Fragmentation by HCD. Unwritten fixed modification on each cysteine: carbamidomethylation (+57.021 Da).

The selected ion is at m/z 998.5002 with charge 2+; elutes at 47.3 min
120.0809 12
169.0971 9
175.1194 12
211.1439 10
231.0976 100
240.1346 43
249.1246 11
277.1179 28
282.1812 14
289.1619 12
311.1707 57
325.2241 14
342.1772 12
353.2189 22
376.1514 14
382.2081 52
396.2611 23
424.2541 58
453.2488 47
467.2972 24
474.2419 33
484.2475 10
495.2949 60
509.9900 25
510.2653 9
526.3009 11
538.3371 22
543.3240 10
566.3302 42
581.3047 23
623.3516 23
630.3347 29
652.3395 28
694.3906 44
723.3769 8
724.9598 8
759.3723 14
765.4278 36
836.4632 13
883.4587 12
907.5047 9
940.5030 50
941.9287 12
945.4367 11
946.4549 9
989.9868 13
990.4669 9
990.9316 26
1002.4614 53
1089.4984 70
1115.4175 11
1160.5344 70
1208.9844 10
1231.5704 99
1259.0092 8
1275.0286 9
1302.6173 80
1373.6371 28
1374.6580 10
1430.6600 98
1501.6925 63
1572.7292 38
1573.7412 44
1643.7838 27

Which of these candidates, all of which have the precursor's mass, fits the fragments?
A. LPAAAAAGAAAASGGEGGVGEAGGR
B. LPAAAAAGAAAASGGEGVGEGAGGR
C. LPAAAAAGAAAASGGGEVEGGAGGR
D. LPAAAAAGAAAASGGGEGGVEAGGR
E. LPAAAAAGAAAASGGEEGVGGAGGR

E; LPAAAAAGAAAASGGEEGVGGAGGR.

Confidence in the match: very high, 99%
Peaks accounted for:
175.1194: y1+
289.1619: y3+
474.2419: y6+
630.3347: y8+
759.3723: y9+
945.4367: y11+
1002.4614: y12+
1089.4984: y13+
1160.5344: y14+
1231.5704: y15+
1302.6173: y16+
1373.6371: y17+
1430.6600: y18+
1501.6925: y19+
1572.7292: y20+
1643.7838: y21+
211.1439: b2+
282.1812: b3+
353.2189: b4+
424.2541: b5+
495.2949: b6+
566.3302: b7+
623.3516: b8+
694.3906: b9+
765.4278: b10+
836.4632: b11+
907.5047: b12+
325.2241: a4+
396.2611: a5+
467.2972: a6+
538.3371: a7+
989.9868: precursor-NH3++
169.0971: internal PA
240.1346: internal PAA
311.1707: internal PAAA
382.2081: internal PAAAA
453.2488: internal PAAAAA
1573.7412: y20+ isotope